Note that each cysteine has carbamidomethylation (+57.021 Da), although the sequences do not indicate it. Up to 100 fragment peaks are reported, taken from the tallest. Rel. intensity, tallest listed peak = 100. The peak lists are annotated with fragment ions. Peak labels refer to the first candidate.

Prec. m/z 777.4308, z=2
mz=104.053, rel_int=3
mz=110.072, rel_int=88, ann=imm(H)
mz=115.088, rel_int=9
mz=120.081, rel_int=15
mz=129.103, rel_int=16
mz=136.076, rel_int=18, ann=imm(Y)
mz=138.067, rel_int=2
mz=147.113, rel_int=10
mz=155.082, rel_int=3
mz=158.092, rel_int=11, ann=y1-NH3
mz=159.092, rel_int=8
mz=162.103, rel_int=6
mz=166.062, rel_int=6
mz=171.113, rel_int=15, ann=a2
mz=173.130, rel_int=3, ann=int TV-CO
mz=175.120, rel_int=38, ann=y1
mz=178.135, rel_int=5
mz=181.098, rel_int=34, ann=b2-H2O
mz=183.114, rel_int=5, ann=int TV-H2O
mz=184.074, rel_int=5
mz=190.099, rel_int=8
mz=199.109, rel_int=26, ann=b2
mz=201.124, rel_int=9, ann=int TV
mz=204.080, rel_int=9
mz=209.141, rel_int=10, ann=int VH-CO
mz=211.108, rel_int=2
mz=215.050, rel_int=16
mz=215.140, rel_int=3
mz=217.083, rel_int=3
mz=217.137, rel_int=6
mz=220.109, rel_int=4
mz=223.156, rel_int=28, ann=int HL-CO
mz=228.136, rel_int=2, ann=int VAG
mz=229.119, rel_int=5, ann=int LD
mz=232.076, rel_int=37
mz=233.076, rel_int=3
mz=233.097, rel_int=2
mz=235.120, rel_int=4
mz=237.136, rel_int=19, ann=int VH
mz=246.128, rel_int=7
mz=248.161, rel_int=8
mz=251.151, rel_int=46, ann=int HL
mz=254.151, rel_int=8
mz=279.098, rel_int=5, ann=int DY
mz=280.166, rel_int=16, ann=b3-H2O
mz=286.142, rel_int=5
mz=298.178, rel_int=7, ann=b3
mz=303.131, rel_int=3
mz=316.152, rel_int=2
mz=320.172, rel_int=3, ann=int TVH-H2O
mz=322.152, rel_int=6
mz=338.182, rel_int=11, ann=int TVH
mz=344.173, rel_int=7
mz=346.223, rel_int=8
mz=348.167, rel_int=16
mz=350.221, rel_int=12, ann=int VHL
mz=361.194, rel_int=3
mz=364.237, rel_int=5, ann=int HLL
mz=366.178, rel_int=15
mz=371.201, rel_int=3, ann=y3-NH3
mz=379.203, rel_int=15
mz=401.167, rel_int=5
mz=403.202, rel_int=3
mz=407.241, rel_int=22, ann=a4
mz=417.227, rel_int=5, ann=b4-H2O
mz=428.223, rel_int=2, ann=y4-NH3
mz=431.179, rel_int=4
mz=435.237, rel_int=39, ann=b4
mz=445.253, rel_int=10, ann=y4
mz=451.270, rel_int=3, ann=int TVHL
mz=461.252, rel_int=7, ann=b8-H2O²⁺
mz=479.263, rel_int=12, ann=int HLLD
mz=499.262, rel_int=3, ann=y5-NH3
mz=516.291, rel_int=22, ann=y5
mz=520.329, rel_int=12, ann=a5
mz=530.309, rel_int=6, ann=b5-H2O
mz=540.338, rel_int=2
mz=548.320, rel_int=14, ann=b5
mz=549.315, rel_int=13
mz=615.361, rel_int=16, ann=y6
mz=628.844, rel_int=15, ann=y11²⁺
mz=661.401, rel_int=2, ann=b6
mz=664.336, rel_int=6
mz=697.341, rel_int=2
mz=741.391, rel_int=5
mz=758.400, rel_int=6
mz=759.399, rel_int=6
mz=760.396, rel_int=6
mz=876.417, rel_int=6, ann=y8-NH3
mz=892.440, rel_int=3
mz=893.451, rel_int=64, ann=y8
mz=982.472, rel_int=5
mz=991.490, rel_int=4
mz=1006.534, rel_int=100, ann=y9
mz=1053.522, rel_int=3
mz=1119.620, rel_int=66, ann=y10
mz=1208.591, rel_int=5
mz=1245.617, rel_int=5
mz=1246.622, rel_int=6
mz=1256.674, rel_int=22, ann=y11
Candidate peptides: {"PTVHLLDYVAGNVR": "90%"}
Mods: none
Chemical formula: C70H112N20O20
Monoisotopic mass: 1552.8362 Da
Precursor error: +7.0 ppm
Bond coverage: 9 of 13
From protein: Imidazole glycerol phosphate synthase hisHF (his-6, Q1K5X9)
Species: Neurospora crassa
Measured neutral mass: 1552.847 Da
Residues whose order the peaks leave open: P1-T2, D7-Y8, G11-V13

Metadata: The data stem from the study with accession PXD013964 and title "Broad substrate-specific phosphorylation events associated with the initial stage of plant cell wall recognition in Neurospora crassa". The sample derives from Neurospora crassa. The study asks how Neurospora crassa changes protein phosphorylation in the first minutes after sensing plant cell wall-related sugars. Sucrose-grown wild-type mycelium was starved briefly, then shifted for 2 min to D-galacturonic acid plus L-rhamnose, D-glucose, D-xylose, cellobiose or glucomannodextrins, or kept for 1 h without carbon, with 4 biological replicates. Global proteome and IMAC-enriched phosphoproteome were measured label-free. Recorded for this sample: strain: FGSC 2489; genotype: wild type; medium: Vogel's salts, pre-grown on 2% sucrose; treatment: D-xylose; dose: 2 mM; time: 2 minute. Proteolytic enzyme: trypsin. Acquisition instrument: Q Exactive.